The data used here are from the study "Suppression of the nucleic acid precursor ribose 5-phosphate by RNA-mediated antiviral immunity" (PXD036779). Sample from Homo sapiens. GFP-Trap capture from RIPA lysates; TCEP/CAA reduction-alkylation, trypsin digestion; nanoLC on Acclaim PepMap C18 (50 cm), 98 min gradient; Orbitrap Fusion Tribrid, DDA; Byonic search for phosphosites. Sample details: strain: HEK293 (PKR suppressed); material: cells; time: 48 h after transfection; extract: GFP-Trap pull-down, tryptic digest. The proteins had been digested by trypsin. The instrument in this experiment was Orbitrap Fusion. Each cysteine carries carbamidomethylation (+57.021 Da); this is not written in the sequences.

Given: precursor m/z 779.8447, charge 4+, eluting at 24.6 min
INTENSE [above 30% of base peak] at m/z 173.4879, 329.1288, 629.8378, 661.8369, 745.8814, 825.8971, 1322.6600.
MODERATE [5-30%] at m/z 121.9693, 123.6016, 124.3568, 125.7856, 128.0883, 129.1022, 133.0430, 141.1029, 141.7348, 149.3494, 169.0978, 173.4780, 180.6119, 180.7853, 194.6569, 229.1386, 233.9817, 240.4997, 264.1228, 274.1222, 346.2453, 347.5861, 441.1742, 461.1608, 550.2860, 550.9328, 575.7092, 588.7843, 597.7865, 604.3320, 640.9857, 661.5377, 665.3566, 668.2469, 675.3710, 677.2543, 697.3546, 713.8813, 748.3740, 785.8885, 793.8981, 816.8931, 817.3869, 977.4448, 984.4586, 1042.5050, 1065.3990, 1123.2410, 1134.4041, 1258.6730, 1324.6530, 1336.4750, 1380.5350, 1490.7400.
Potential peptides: {"GGAGNTSTSCGDSNSICPAPSTM(ox)SKAEEAKK": "strong, 90%"}
Modifications: oxidation on M23 | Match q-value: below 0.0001
What each peak is: 129.10 [y1-H2O]; 133.04 [imm. C(cam)]; 141.10 [int PA-CO]; 169.10 [int PA]; 274.12 [int IC]; 329.13 [int CPA]; 346.25 [y3]; 441.17 [b6-NH3]; 550.93 [y15^3]; 604.33 [y5]; 629.84 [y12-CH4SO^2]; 661.84 [y12^2]; 665.36 [y13-CH4SO^2]; 675.37 [y6]; 697.35 [y13^2]; 713.88 [y14-CH4SO^2]; 745.88 [y14^2]; 793.90 [y15-CH4SO^2]; 816.89 [y15-H2O^2]; 817.39 [y15-NH3^2]; 825.90 [y15^2]; 1065.40 [b12]; 1134.40 [b13-H2O]; 1258.67 [y12-CH4SO]; 1322.66 [y12]; 1336.48 [b15-NH3]